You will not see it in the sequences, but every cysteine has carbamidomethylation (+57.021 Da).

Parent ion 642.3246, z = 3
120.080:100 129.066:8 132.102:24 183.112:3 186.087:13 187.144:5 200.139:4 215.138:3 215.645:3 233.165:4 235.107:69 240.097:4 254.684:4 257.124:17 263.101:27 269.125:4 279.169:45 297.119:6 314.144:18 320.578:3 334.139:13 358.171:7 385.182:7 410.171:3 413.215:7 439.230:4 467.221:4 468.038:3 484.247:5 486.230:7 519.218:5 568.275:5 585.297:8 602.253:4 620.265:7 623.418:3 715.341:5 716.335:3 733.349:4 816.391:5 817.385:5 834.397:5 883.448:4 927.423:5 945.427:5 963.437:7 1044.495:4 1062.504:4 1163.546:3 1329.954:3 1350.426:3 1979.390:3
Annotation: 120.08: immonium F, 129.07: int AG, 132.10: y1, 186.09: int GQ, 187.14: int TL-CO, 215.14: int TL, 235.11: a2, 257.12: int QQ, 263.10: b2, 279.17: y2, 314.14: int GQQ, 334.14: b3, 358.17: int AGQT, 385.18: int AGQQ, 413.22: int GQQV, 519.22: b5, 602.25: b6-H2O, 620.27: b6, 715.34: b7-H2O, 733.35: b7, 816.39: b8-H2O, 834.40: b8, 945.43: b9-H2O, 963.44: b9, 1044.50: b10-H2O, 1062.50: b10, 1163.55: b11
Peptide: DFAGQTLTEVTAGQQVFL
Chance of being right: 0.99
Also possible: none close
Modifications: none
Formula: C86H133N21O29
Theoretical neutral mass: 1923.9578 Da
Matched intensity: 80%
Bonds covered: 11 of 17
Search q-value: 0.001
Source protein: Uncharacterized protein (NVIE_016740, A0A060HS03)
Order not shown by the fragments: D1-F2, G4-Q5, A12-V16

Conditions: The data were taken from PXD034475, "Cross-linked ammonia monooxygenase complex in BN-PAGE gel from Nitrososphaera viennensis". The sample was taken from Nitrososphaera viennensis EN76. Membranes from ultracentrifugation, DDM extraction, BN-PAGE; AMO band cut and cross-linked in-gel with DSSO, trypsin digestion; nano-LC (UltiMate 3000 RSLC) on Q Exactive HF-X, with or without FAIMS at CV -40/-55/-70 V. Experimental condition: strain: EN76; material: membrane protein complex (ammonia monooxygenase band); treatment: DSSO cross-linking; medium: freshwater medium with ammonium chloride and pyruvate, continuous culture; extract: DDM membrane extract, BN-PAGE band 7. Protease used: trypsin. MS2 fragmentation method: HCD.